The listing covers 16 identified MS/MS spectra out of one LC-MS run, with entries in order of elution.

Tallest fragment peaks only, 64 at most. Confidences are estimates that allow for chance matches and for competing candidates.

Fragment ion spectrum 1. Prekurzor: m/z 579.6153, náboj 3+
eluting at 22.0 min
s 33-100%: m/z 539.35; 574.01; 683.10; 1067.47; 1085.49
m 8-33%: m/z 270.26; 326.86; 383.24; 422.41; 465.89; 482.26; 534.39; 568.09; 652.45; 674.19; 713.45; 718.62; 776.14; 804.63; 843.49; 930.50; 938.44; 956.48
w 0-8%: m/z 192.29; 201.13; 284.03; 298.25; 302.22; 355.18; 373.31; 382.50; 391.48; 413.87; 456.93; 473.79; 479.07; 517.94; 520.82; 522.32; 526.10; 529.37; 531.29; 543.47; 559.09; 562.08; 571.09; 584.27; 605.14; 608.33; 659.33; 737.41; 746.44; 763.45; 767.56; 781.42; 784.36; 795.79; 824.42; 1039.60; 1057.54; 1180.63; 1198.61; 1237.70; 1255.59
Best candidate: EGDAPRESNEIGVHAR
Estimated probability: 99%
Matched peaks:
* 539.35 = y5
* 574.01 = precursor-H2O(3+)
* 1085.49 = b10
* 1067.47 = b10-H2O
* 683.10 = y12(2+)
* 938.44 = b9-H2O
* 804.63 = y15(2+)
* 652.45 = y6
* 776.14 = y14(2+)
* 718.62 = y13(2+)
* 326.86 = y6(2+)
* 383.24 = y3
* 534.39 = b10-H2O(2+)
* 270.26 = y5(2+)
* 956.48 = b9
* 482.26 = y4
* 781.42 = y7
* 284.03 = b3-H2O
* 543.47 = b10(2+)
* 824.42 = b8-H2O
* 746.44 = b14(2+)
* 355.18 = b4-H2O
* 522.32 = y5-NH3
* 1255.59 = b12
* 192.29 = y3(2+)
* 302.22 = b3
* 1198.61 = b11
* 763.45 = y7-H2O
* 373.31 = b4
* 1180.63 = b11-H2O
* 608.33 = b6-H2O

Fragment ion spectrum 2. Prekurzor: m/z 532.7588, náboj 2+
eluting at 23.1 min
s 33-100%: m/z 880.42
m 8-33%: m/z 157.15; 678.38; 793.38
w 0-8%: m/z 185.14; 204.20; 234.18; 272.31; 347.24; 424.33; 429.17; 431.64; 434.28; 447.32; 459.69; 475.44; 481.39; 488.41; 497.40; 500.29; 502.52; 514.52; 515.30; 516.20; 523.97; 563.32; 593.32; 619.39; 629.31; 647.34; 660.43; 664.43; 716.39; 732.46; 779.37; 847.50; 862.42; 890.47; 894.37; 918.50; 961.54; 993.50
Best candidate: ALSDDESISK
Estimated probability: 99%
Matched peaks:
* 880.42 = y8
* 157.15 = a2
* 793.38 = y7
* 678.38 = y6
* 185.14 = b2
* 523.97 = precursor-H2O(2+)
* 862.42 = y8-H2O
* 563.32 = y5
* 497.40 = y9(2+)
* 434.28 = y4
* 890.47 = a9
* 488.41 = y9-H2O(2+)
* 993.50 = y9
* 234.18 = y2
* 347.24 = y3

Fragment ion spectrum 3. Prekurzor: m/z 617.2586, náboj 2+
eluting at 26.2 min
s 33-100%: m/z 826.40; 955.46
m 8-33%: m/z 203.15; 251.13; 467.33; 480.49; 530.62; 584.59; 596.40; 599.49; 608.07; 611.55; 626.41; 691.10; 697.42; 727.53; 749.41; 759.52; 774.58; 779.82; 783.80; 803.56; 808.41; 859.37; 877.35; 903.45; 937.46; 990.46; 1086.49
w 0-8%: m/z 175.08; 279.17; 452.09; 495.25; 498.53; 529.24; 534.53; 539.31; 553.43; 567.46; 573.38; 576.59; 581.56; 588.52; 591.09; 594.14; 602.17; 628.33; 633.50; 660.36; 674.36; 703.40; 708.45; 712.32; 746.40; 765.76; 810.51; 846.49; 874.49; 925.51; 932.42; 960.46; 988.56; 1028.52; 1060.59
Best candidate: FMEETEYER
Estimated probability: 99%
Matched peaks:
* 955.46 = y7
* 826.40 = y6
* 697.42 = y5
* 251.13 = a2
* 1086.49 = y8
* 937.46 = y7-H2O
* 749.41 = b6-H2O
* 596.40 = y4
* 467.33 = y3
* 808.41 = y6-H2O
* 279.17 = b2
* 175.08 = y1

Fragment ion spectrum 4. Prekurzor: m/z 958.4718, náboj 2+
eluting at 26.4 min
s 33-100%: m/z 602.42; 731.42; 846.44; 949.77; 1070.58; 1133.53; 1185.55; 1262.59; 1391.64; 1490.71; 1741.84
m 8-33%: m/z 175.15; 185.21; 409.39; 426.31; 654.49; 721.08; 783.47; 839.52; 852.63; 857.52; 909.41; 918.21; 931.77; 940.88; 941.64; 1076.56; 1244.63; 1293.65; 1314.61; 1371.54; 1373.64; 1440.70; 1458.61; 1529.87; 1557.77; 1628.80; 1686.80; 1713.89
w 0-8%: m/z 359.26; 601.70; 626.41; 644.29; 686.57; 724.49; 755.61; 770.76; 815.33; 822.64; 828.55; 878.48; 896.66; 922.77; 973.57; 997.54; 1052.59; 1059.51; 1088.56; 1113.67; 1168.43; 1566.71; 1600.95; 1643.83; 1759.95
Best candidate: VIGRVEEGDDDEGSVAIR
Estimated probability: 99%
Matched peaks:
* 1185.55 = b11
* 949.77 = precursor-H2O(2+)
* 731.42 = y7
* 1070.58 = b10
* 846.44 = y8
* 1133.53 = y11
* 1262.59 = y12
* 1490.71 = y14
* 1741.84 = b17
* 602.42 = y6
* 1391.64 = y13
* 1314.61 = b12
* 783.47 = b7
* 1628.80 = b16
* 1713.89 = a17
* 1686.80 = y16-NH3
* 654.49 = b6
* 1557.77 = b15
* 1458.61 = b14
* 175.15 = y1
* 1440.70 = b14-H2O
* 852.63 = y16(2+)
* 909.41 = y17(2+)
* 426.31 = b4
* 1076.56 = y10
* 1373.64 = y13-H2O
* 1244.63 = y12-H2O
* 409.39 = b4-NH3
* 1371.54 = b13
* 185.21 = a2
* 1059.51 = y10-NH3
* 828.55 = y8-H2O
* 755.61 = a7
* 822.64 = b8-H2O
* 359.26 = y3
* 1168.43 = b11-NH3
* 686.57 = b13(2+)
* 626.41 = a6
* 1052.59 = b10-H2O

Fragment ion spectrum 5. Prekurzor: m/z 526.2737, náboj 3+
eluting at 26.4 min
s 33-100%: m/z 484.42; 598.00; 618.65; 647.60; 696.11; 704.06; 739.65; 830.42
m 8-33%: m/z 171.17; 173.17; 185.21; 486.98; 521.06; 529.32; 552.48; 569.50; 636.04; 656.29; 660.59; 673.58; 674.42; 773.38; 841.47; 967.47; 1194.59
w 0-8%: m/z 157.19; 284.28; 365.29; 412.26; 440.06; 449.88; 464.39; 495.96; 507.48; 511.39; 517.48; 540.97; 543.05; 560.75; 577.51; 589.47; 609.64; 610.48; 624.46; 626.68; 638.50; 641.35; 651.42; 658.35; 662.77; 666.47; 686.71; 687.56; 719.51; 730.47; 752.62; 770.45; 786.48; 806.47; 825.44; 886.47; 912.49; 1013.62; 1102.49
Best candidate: VAIVGGIHGDEPAGER
Estimated probability: 99%
Matched peaks:
* 647.60 = y13(2+)
* 704.06 = y14(2+)
* 598.00 = y12(2+)
* 739.65 = y15(2+)
* 484.42 = y9(2+)
* 830.42 = y8
* 967.47 = y9
* 529.32 = y5
* 1194.59 = y12
* 171.17 = b2
* 773.38 = y7
* 569.50 = y11(2+)
* 658.35 = y6
* 157.19 = y1-H2O
* 284.28 = b3
* 610.48 = b7
* 511.39 = y5-H2O
* 641.35 = y6-NH3
* 540.97 = y10(2+)
* 786.48 = b9-H2O

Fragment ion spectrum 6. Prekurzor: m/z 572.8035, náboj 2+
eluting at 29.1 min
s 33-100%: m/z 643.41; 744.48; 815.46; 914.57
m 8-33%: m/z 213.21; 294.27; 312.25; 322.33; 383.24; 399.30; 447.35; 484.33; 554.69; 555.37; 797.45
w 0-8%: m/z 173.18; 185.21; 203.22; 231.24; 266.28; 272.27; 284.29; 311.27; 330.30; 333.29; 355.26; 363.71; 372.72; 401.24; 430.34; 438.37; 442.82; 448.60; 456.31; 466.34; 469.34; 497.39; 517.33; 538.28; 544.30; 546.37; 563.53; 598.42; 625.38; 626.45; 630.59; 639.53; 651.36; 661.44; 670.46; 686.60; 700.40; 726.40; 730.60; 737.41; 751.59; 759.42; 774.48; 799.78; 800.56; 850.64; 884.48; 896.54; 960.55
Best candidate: ETVATPVNWK
Estimated probability: 99%
Matched peaks:
* 643.41 = y5
* 815.46 = y7
* 744.48 = y6
* 914.57 = y8
* 312.25 = b3-H2O
* 797.45 = y7-H2O
* 447.35 = y3
* 484.33 = b5-H2O
* 383.24 = b4-H2O
* 213.21 = b2-H2O
* 399.30 = y7-H2O(2+)
* 322.33 = y5(2+)
* 546.37 = y4
* 231.24 = b2
* 626.45 = y5-NH3
* 726.40 = y6-H2O
* 896.54 = y8-H2O
* 333.29 = y2
* 330.30 = b3
* 203.22 = a2
* 430.34 = y3-NH3
* 670.46 = a7
* 625.38 = y5-H2O
* 401.24 = b4

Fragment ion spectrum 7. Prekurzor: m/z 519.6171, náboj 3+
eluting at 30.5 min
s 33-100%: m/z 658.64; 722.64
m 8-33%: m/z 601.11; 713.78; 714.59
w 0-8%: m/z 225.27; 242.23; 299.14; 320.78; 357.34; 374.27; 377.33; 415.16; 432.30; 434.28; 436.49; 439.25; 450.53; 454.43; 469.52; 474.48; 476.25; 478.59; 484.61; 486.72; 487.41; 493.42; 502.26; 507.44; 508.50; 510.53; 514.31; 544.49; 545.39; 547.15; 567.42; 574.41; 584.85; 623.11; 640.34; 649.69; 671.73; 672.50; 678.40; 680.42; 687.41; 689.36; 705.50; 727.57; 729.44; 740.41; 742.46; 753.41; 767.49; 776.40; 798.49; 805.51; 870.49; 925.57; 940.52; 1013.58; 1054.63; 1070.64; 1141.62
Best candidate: LQDLDRELSLAQR
Estimated probability: 99%
Matched peaks:
* 658.64 = y11(2+)
* 722.64 = y12(2+)
* 601.11 = y10(2+)
* 574.41 = y5
* 544.49 = y9(2+)
* 487.41 = y4
* 567.42 = b5-H2O
* 798.49 = y7-H2O
* 242.23 = b2
* 374.27 = y3
* 870.49 = b7
* 1070.64 = b9
* 687.41 = y6

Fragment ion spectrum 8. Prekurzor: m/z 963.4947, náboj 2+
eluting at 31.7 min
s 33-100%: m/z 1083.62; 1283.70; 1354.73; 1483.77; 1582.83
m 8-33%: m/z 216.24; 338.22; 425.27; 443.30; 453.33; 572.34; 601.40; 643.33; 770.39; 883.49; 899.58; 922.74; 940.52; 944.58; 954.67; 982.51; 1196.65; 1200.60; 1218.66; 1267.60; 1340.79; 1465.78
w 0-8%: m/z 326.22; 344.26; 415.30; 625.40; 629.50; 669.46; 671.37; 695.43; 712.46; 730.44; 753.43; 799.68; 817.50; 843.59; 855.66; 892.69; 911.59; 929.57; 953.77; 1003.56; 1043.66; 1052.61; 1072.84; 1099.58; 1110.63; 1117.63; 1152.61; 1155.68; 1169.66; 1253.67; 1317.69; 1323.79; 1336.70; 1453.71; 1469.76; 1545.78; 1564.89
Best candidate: GASKVEASITVLTTDDYR
Estimated probability: 99%
Matched peaks:
* 1483.77 = y13
* 1283.70 = y11
* 1354.73 = y12
* 1582.83 = y14
* 1083.62 = y9
* 1196.65 = y10
* 883.49 = y7
* 338.22 = y2
* 443.30 = b5
* 770.39 = y6
* 982.51 = y8
* 1340.79 = b14-H2O
* 954.67 = precursor-H2O(2+)
* 1465.78 = y13-H2O
* 572.34 = b6
* 216.24 = b3
* 425.27 = b5-H2O
* 643.33 = b7
* 453.33 = y3
* 944.58 = b10
* 899.58 = y16(2+)
* 344.26 = b4
* 843.59 = b9
* 730.44 = b8
* 415.30 = a5
* 326.22 = b4-H2O
* 1336.70 = y12-H2O
* 1043.66 = b11
* 712.46 = b8-H2O
* 753.43 = y6-NH3
* 625.40 = b7-H2O
* 1564.89 = y14-H2O

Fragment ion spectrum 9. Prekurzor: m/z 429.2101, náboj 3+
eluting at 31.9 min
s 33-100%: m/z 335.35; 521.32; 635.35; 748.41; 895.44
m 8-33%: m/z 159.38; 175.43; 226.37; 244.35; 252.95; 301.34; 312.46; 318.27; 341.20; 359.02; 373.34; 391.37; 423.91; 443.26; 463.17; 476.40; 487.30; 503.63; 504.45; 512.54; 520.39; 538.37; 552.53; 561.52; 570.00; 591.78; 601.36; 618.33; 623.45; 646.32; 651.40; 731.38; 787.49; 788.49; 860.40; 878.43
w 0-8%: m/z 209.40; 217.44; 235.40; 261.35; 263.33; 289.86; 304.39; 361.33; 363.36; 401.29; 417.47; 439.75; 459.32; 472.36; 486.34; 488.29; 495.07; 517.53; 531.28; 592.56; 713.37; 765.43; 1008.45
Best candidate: FDKFLNWC[+57.0215]R
Estimated probability: 99%
Matched peaks:
* 895.44 = y6
* 521.32 = y3
* 635.35 = y4
* 748.41 = y5
* 335.35 = y2
* 570.00 = y8(2+)
* 878.43 = y6-NH3
* 538.37 = b4
* 618.33 = y4-NH3
* 512.54 = y7(2+)
* 391.37 = b3
* 731.38 = y5-NH3
* 476.40 = b7(2+)
* 651.40 = b5
* 373.34 = b3-H2O
* 318.27 = y4(2+) or y2-NH3
* 363.36 = a3
* 263.33 = b2
* 765.43 = b6

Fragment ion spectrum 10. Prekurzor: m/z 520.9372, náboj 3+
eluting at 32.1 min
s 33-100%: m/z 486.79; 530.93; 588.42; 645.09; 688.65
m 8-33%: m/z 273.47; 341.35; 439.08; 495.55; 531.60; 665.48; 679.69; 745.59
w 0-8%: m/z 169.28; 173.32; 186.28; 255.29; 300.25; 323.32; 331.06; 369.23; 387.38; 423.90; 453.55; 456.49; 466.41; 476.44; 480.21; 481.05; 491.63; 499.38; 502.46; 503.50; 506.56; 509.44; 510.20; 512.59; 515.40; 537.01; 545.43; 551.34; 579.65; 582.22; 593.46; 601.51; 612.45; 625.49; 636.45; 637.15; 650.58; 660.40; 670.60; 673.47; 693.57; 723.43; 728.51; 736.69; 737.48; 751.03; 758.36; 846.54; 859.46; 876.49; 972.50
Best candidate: ANSLDALTDDLRTR
Estimated probability: 99%
Matched peaks:
* 688.65 = y12(2+)
* 588.42 = y10(2+)
* 645.09 = y11(2+)
* 530.93 = y9(2+)
* 495.55 = y8(2+)
* 745.59 = y13(2+)
* 273.47 = y4(2+) or b3
* 679.69 = y12-H2O(2+)
* 439.08 = y7(2+)
* 186.28 = b2
* 545.43 = y4
* 255.29 = b3-H2O
* 169.28 = b2-NH3
* 660.40 = y5
* 876.49 = y7

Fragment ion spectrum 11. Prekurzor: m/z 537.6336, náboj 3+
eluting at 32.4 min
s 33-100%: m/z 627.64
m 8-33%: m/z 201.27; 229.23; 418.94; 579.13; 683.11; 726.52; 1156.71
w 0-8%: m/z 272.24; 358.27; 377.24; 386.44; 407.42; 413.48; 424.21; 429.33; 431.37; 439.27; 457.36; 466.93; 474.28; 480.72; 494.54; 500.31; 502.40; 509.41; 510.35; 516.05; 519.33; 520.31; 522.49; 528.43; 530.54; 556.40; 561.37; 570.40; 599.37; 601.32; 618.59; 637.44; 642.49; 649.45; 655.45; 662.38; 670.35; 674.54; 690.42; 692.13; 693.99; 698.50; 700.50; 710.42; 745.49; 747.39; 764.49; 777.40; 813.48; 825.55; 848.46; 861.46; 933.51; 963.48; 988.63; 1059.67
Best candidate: DLEPPAYVAVVGKPR
Estimated probability: 99%
Matched peaks:
* 627.64 = y12(2+)
* 579.13 = y11(2+)
* 418.94 = y12(3+)
* 683.11 = y13-H2O(2+)
* 726.52 = y7
* 229.23 = b2 or y4(2+)
* 1156.71 = y11
* 825.55 = y8
* 556.40 = y5
* 457.36 = y4
* 528.43 = b10(2+)
* 637.44 = y6-H2O
* 655.45 = y6
* 692.13 = y13(2+)
* 988.63 = y9
* 1059.67 = y10
* 530.54 = y10(2+)
* 358.27 = b3
* 670.35 = b13(2+)
* 439.27 = y4-H2O
* 519.33 = b10-H2O(2+)
* 272.24 = y2

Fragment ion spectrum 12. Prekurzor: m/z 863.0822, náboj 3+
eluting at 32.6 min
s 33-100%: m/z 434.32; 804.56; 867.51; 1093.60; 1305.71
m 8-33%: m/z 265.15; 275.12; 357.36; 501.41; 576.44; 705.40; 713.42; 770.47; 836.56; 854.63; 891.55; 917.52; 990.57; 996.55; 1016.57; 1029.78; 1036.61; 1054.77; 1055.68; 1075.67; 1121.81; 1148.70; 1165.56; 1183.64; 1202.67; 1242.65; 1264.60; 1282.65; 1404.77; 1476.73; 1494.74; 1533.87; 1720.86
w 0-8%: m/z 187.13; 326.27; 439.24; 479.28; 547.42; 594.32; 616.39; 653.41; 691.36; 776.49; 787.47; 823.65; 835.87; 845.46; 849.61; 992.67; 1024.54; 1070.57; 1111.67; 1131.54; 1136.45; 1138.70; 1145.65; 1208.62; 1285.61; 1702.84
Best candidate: EYGEPLDIHEVPDPEPGPDGAVVR
Estimated probability: 99%
Matched peaks:
* 867.51 = y9
* 1093.60 = y11
* 434.32 = y9(2+)
* 1305.71 = y13
* 804.56 = b7
* 770.47 = y8
* 1282.65 = b11
* 501.41 = y5
* 1264.60 = b11-H2O
* 713.42 = y7
* 1183.64 = b10
* 1476.73 = b13-H2O
* 1165.56 = b10-H2O
* 265.15 = a2
* 1404.77 = y14
* 357.36 = y7(2+)
* 917.52 = b8
* 1494.74 = b13
* 1036.61 = b9-H2O
* 1720.86 = b15
* 1075.67 = y11-H2O
* 1533.87 = y15
* 275.12 = b2-H2O
* 996.55 = y10
* 187.13 = y3(2+)
* 835.87 = y16(2+)
* 547.42 = y11(2+)
* 1702.84 = b15-H2O
* 1208.62 = y12
* 653.41 = y13(2+)
* 616.39 = y6
* 849.61 = y9-H2O
* 776.49 = a7
* 787.47 = b14-H2O(2+)
* 479.28 = b4

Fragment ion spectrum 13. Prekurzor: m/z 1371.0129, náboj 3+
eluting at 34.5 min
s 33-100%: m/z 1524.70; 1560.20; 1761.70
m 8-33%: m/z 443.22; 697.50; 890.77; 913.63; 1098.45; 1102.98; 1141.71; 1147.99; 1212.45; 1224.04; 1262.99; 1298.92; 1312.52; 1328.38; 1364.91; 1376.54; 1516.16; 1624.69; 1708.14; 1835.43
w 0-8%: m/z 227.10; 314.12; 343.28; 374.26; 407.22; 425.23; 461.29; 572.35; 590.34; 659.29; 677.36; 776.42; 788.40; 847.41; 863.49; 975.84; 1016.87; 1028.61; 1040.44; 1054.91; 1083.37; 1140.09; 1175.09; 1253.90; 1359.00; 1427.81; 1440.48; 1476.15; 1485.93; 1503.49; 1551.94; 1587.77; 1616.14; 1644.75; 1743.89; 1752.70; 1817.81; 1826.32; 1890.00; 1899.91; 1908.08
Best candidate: [+42.0106]-SSPEFSEGEAPAEKVTEVSGTGIPVRGNDIDTDQIIPAR
Estimated probability: 99%
Matched peaks:
* 1524.70 = y29(2+)
* 1560.20 = y30(2+)
* 1761.70 = y34(2+)
* 1262.99 = y24(2+)
* 1312.52 = y25(2+)
* 1376.54 = y26(2+)
* 913.63 = y8
* 1098.45 = y21(2+)
* 697.50 = y6
* 1147.99 = y22(2+)
* 1141.71 = y10
* 1516.16 = y29-H2O(2+)
* 890.77 = y16(2+)
* 1224.04 = y35(3+)
* 443.22 = b4
* 1328.38 = y38(3+)
* 1708.14 = b33(2+)
* 1624.69 = y31(2+)
* 1212.45 = y23(2+)
* 1102.98 = y32(3+)
* 590.34 = b5
* 1054.91 = y20(2+)
* 1485.93 = b29(2+)
* 863.49 = b8
* 975.84 = y18(2+)
* 1427.81 = y13
* 343.28 = y3
* 314.12 = b3
* 677.36 = b6
* 425.23 = b4-H2O
* 659.29 = b6-H2O
* 572.35 = b5-H2O
* 1253.90 = y24-H2O(2+)
* 1587.77 = b15
* 788.40 = b7-H2O
* 1028.61 = y9
* 1817.81 = b17

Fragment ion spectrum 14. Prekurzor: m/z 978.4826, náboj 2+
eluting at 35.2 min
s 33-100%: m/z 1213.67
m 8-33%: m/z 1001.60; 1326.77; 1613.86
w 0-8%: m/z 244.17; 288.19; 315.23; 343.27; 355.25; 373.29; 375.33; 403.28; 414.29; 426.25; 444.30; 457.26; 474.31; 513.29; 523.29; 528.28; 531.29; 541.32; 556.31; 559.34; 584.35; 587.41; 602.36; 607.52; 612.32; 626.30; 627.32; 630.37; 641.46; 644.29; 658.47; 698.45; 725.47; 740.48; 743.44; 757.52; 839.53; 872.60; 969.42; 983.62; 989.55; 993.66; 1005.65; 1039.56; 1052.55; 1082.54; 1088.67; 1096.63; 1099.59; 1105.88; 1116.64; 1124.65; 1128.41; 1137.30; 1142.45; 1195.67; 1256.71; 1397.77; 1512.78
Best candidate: DAGVTDAIPDEDVALVAER
Estimated probability: 99%
Matched peaks:
* 1213.67 = y11
* 1613.86 = y15
* 1326.77 = y12
* 1001.60 = y9
* 1397.77 = y13
* 757.52 = y7
* 630.37 = b7
* 1512.78 = y14
* 612.32 = b7-H2O
* 244.17 = b3
* 1116.64 = y10
* 1195.67 = y11-H2O
* 444.30 = b5
* 343.27 = b4
* 872.60 = y8
* 315.23 = a4
* 541.32 = b6-H2O
* 740.48 = y7-NH3
* 658.47 = y6

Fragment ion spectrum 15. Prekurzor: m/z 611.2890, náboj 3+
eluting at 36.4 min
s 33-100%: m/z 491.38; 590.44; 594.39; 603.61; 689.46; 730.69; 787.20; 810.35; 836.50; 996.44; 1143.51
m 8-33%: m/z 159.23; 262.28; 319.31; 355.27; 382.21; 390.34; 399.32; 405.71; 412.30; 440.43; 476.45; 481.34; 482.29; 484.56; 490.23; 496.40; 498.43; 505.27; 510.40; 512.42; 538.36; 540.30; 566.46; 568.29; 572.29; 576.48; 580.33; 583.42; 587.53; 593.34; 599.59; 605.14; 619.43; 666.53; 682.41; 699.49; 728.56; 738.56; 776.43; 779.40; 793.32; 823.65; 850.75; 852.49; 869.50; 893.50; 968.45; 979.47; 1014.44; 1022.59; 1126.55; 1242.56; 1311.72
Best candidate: DHEWNQWFVVTAGSR
Estimated probability: 99%
Matched peaks:
* 810.35 = b6
* 689.46 = y7
* 590.44 = y6
* 836.50 = y8
* 491.38 = y5
* 996.44 = b7
* 1143.51 = b8
* 568.29 = b4
* 159.23 = immonium W
* 793.32 = b6-NH3
* 682.41 = b5
* 1022.59 = y9
* 262.28 = y2
* 540.30 = a4
* 1242.56 = b9
* 390.34 = y4
* 382.21 = b3
* 405.71 = b6(2+)
* 979.47 = b7-NH3
* 319.31 = y3
* 572.29 = b8(2+) or y6-H2O

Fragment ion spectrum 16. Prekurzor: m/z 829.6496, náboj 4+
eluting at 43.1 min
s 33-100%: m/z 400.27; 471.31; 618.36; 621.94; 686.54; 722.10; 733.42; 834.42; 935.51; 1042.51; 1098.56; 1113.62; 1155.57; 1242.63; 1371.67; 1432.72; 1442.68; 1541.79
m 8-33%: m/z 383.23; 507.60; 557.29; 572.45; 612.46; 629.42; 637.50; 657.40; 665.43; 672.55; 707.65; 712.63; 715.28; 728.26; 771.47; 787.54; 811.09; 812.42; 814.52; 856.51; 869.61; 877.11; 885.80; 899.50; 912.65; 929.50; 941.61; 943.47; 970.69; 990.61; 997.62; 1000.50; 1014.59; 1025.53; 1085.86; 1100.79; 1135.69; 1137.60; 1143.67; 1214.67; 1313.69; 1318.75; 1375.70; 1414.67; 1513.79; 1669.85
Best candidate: LDASEAAREVAEEAVQTLGGYGYTTDFAPQR
Estimated probability: 99%
Matched peaks:
* 935.51 = y8
* 1155.57 = y10
* 834.42 = y7
* 1541.79 = b15
* 400.27 = y3
* 686.54 = b13(2+)
* 1442.68 = b14
* 618.36 = y5
* 733.42 = y6
* 1432.72 = y13
* 722.10 = b14(2+)
* 1042.51 = b10
* 1113.62 = b11
* 1242.63 = b12
* 471.31 = y4
* 1098.56 = y9
* 1371.67 = b13
* 621.94 = b12(2+)
* 877.11 = b17-H2O(2+)
* 943.47 = b9
* 1318.75 = y11
* 814.52 = b8
* 771.47 = b15(2+)
* 1375.70 = y12
* 557.29 = b11(2+)
* 1014.59 = a10
* 1137.60 = y21(2+) or y10-H2O
* 383.23 = y3-NH3
* 1025.53 = b10-NH3
* 1669.85 = b16
* 990.61 = b20-H2O(2+)
* 1214.67 = a12
* 1100.79 = b22-H2O(2+)

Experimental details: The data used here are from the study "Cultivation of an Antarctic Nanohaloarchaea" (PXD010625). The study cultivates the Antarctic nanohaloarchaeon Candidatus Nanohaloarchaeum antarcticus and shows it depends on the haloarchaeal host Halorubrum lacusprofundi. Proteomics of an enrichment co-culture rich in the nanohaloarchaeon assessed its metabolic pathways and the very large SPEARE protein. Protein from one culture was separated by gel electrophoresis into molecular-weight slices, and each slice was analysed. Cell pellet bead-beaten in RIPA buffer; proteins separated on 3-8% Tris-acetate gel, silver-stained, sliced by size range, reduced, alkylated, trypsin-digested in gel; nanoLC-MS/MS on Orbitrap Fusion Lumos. Sample conditions: run type: fraction series; organism: Candidatus Nanohaloarchaeum antarcticus with Halorubrum lacusprofundi (enrichment co-culture); material: cells (whole cell protein extract); extract: SDS-PAGE gel slice, in-gel trypsin digest; fraction: gel slice below 52 kDa. Cleaved with trypsin. Source instrument: Orbitrap Fusion Lumos. Fragment masses are of low resolution, good to about 0.5 m/z.